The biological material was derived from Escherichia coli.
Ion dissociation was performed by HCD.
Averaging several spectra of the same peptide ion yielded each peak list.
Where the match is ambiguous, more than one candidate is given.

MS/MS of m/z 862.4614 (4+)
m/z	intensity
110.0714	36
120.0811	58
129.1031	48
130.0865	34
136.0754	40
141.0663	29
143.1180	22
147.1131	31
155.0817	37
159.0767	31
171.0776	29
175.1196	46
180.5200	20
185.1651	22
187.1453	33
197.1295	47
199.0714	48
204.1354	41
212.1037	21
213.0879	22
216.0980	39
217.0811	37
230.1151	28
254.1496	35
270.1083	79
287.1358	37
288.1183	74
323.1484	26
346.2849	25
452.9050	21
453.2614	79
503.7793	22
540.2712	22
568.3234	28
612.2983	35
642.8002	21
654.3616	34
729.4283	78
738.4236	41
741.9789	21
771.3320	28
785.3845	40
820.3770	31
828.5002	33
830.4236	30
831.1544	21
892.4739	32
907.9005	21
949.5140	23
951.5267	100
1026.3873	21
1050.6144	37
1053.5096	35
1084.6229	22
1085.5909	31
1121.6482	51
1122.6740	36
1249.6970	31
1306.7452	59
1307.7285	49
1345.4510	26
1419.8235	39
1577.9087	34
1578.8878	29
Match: N[+0.9840]TAIGAGAGALGGAVLTDGSTLGTLGGAAVGGVIGHQVGK (good)
Mods: deamidation on N1 | Chemical formula: C147H248N44O51 | Bond coverage: 14 of 39 | Residues whose order the peaks leave open: N1-T2, I4-A10, L11-L22, G23-T24, G27-A28, G31-V33, I34-G35, H36-V38
Fragment assignments:
- 110.0714: imm(H)
- 129.1031: y1-H2O
- 130.0865: y1-NH3
- 147.1131: y1
- 199.0714: b2-H2O
- 204.1354: y2
- 217.0811: b2
- 270.1083: b3-H2O
- 288.1183: b3
- 323.1484: internal-GHQ
- 568.3234: y5
- 738.4236: y7
- 785.3845: b10
- 951.5267: y10
- 1050.6144: y11
- 1121.6482: y12
- 1249.6970: y14
- 1306.7452: y15
- 1307.7285: y15 M+1
- 1419.8235: y16
- 1577.9087: y18
- 1578.8878: y18 M+1